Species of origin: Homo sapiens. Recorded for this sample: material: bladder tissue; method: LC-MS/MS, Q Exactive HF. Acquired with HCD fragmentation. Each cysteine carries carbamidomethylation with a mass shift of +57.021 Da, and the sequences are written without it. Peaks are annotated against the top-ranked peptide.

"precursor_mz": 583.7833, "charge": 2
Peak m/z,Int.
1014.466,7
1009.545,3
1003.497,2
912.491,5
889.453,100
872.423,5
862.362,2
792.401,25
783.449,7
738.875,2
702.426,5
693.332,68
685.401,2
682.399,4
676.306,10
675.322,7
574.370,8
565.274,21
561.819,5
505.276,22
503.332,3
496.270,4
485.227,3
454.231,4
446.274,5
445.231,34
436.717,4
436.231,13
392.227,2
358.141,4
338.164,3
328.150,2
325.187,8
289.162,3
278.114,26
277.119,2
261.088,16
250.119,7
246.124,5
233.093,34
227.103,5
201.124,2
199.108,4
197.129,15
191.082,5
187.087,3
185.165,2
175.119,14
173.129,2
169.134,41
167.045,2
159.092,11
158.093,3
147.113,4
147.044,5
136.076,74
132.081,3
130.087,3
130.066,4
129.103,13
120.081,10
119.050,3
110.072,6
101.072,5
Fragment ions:
  175.12 y1
  289.16 y2
  436.23 y3
  565.27 y4
  693.33 y5
  792.40 y6
  889.45 y7
  445.23 y7^2
  1003.50 y8
  278.11 b2
  158.09 y1-NH3
  675.32 y5-H2O
  676.31 y5-NH3
  338.16 y5-H2O^2
  872.42 y7-NH3
  436.72 y7-NH3^2
  261.09 b2-NH3
  358.14 b3-NH3
  250.12 a2
  169.13 int. PV-CO
  197.13 int. PV
  277.12 int. EF
  325.19 int. PVQ
  454.23 int. PVQE
  101.07 Q immonium
  120.08 F immonium
  136.08 Y immonium
First choice: YNPVQEFNR (firm)
Chemical formula: C52H75N15O16; Mass error: +0.4 ppm; Matched intensity: 72%; Bond coverage: 8 of 8; Species: Homo sapiens; Neutral mass: 1165.552 Da